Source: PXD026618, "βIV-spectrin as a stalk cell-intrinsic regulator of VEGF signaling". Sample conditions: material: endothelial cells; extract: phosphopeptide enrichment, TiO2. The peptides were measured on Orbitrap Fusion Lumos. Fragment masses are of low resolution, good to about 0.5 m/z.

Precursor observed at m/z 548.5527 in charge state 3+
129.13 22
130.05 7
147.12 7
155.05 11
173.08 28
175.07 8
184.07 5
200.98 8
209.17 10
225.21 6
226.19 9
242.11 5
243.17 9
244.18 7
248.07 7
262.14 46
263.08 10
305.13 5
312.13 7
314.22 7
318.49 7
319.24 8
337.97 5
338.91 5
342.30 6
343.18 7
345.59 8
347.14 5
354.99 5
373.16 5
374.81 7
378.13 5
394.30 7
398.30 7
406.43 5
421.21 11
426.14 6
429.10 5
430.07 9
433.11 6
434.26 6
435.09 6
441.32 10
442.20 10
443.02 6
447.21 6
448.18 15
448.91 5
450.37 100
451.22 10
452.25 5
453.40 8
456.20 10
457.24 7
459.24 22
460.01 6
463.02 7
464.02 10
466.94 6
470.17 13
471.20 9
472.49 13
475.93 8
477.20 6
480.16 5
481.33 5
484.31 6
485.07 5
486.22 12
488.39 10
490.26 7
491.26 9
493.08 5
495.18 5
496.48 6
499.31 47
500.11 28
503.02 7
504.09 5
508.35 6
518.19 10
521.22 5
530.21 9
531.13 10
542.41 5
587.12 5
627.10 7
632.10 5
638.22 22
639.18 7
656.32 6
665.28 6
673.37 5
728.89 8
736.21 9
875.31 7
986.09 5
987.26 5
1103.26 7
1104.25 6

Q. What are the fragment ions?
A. 147.12 -> y1 +K; 262.14 -> y2 +D; 319.24 -> y3 +G; 448.18 -> y4 +E; 665.28 -> y11²⁺; 200.98 -> b2 +AE; 542.41 -> b5 +NKV; 129.13 -> y1-H2O; 421.21 -> y7-H2O²⁺; 875.31 -> y8-H3PO4; 173.08 -> a2; 430.07 -> y7²⁺ or y4-H2O

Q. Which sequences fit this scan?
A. AENKVENES(+79.97)DEGDK
Estimated confidence: 0.99

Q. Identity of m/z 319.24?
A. The identity of the m/z 319.24 peak is y3: the last 3 residues (GDK), charge 1+.